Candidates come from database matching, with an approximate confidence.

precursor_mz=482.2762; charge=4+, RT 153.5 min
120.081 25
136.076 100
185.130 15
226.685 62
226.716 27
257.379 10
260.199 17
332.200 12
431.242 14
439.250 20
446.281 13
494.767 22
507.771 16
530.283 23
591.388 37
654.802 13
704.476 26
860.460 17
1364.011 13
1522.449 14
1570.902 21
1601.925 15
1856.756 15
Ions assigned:
260.20	y2 +LK
591.39	y5 +ALF
704.48	y6 +L
860.46	b7
494.77	b8++ +Q
530.28	b9++ +A
185.13	int. LA
332.20	int. ALF
120.08	F immonium
136.08	Y immonium
Leading candidate: KRDFELAQAYLALFLK
P(correct): 0.90
Modifications: none; Molecular formula: C92H144N22O23; Mass error: -0.9 ppm; Explained intensity: 54%; Measured neutral mass: 1925.076 Da; Residues the ladder does not order: K1-A7, A12-F14, L15-K16

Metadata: The sample is from Homo sapiens. The study asks how G-quadruplex structures in core promoter DNA influence transcription by identifying nuclear proteins that bind a biotin-labeled G4-forming core promoter DNA. Pull-downs with HEK293T nuclear extract were done with or without the G4-stabilizing ligand TMPyP4 (20 µM). Conditions of this sample: strain: HEK293T; material: nuclear extract; extract: pull-down with biotinylated G4-containing core promoter DNA; treatment: TMPyP4; dose: 20 µM. Digestion enzyme: trypsin. Setup: Orbitrap Exploris 480, HCD.